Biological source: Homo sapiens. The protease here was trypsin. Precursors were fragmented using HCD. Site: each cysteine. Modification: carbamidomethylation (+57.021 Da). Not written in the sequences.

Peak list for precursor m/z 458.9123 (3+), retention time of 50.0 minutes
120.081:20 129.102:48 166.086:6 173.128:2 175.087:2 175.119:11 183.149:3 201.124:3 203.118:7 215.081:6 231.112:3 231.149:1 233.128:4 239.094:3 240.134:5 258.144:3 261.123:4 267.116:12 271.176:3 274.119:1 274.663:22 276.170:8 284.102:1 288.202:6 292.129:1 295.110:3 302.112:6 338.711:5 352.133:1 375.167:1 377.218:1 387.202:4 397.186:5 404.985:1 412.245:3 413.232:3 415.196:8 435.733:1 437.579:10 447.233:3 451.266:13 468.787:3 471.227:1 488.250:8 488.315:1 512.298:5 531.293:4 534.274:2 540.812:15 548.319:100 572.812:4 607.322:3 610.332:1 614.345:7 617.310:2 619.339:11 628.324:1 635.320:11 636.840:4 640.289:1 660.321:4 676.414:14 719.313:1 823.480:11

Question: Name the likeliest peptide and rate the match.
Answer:
1) M(ox)FGSLFKPYIR: confident

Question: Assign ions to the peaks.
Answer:
ion	m/z
Imm-F	120.081
int(SL-CO)	173.128
y1	175.119
int(SL)	201.124
b2-CH4SO	231.112
int(PY-CO)	233.128
int(GSL-H2O)	240.134
int(GSL)	258.144
int(PY)	261.123
a2	267.116
y2-NH3	271.176
int(FGS-H2O)	274.119
y4(2+)	274.663
int(FK)	276.170
y2	288.202
int(FGS)	292.129
b2	295.110
y5(2+)	338.711
b3	352.133
b4-CH4SO	375.167
y6(2+)	412.245
precursor-CH4SO(3+)	437.579
y3	451.266
y7(2+)	468.787
b5-CH4SO	488.250
y8(2+)	512.298
y4-NH3	531.293
y9(2+)	540.812
y4	548.319
y10(2+)	614.345
b6-CH4SO	635.320
y5	676.414
y6	823.480